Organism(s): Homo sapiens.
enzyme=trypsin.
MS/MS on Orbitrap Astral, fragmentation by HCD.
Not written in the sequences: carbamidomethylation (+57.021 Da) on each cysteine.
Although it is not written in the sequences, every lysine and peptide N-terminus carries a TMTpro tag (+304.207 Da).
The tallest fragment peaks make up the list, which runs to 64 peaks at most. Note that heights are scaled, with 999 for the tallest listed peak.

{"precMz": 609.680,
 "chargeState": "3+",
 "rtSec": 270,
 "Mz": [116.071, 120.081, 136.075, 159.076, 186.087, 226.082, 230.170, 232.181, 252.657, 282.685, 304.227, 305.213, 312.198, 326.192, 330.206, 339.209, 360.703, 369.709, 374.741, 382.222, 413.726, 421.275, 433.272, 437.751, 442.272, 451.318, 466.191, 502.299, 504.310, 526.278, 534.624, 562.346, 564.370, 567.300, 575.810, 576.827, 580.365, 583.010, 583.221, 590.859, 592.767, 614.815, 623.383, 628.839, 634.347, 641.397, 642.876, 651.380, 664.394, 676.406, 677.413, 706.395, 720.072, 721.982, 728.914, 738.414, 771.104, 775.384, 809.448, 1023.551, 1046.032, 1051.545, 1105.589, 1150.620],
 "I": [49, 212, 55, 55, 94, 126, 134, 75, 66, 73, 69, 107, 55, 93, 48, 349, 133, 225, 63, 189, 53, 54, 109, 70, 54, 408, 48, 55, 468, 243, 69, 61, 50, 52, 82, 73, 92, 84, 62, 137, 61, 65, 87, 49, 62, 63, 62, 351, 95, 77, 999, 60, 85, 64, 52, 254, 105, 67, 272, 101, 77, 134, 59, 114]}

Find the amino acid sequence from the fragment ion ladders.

With a charge of 3+, the precursor at m/z 609.680 amounts to 1826.018 Da as a neutral molecule.

y ions in order from the C-terminus, measured from water plus a proton (19.018):
y1 451.318: +432.300 = K(+304.21)
y2 580.365: +129.047 = E
y3 677.413: +97.048 = P
Final y -> MH+: 1149.61 = a gap, not read here

With a proton (1.007) as the starting point, the b ladder from the N-terminus reads:
b1 433.272: +432.265 = Q with the terminal +304.21
b2 504.310: +71.038 = A
b3 651.380: +147.070 = F
b4 738.414: +87.034 = S
b5 809.448: +71.034 = A
b7 1051.545: +242.097 = a mass that would fit N + Q
b8 1150.620: +99.075 = V
MH+ - H2O - last b ion: 658.39 = a gap, not read here

Sequence with mass gaps: QAFSA[gap 242.097]VPEK.

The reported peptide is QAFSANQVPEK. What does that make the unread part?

242.097 = NQ (calculated 242.102)
Whole peptide: calculated 1826.018 Da, measured 1826.018.

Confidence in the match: 99%
Annotation: 120.081 imm(F) | 159.076 internal SA | 186.087 internal AN | 305.213 whole tag | 330.206 y3-H2O++ | 339.209 y3++ | 433.272 b1 | 451.318 y1 | 504.310 b2 | 562.346 y2-H2O | 580.365 y2 | 623.383 a3 | 634.347 b3-NH3 | 651.380 b3 | 677.413 y3 | 738.414 b4 | 809.448 b5 | 1023.551 a7 | 1051.545 b7 | 1150.620 b8